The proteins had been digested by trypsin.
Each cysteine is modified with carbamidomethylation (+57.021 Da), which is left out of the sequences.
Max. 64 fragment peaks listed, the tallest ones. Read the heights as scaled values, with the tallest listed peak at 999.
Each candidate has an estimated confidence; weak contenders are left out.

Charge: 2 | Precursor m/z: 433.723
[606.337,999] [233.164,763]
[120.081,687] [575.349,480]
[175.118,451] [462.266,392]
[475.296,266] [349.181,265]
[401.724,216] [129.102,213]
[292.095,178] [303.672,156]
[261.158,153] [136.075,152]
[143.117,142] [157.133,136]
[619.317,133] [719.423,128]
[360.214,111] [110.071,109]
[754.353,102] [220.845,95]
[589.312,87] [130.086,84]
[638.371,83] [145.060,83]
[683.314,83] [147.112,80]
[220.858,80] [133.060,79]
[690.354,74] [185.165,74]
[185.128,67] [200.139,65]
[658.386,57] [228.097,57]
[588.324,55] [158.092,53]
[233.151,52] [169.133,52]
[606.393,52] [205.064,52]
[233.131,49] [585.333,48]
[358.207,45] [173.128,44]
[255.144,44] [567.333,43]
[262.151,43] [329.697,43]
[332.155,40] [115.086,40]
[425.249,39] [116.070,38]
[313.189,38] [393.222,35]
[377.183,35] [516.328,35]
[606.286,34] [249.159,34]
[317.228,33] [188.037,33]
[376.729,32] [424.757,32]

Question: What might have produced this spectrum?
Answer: SGM[Oxidation]ILSSR
Posterior probability: 99%
Not ruled out: none

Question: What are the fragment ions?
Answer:
175.118  y1
262.151  y2
349.181  y3
462.266  y4
575.349  y5
145.060  b2
292.095  b3
158.092  y1-17
332.155  y3-17
658.386  y6-64
228.097  b3-64
401.724  precursor-64^2+

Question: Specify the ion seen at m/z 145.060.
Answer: m/z 145.060 is due to b2, that is, the first 2 residues (SG), charge 1+.

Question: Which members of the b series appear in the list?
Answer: b2 and b3.

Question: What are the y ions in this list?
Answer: y1, y2, y3, y4 and y5.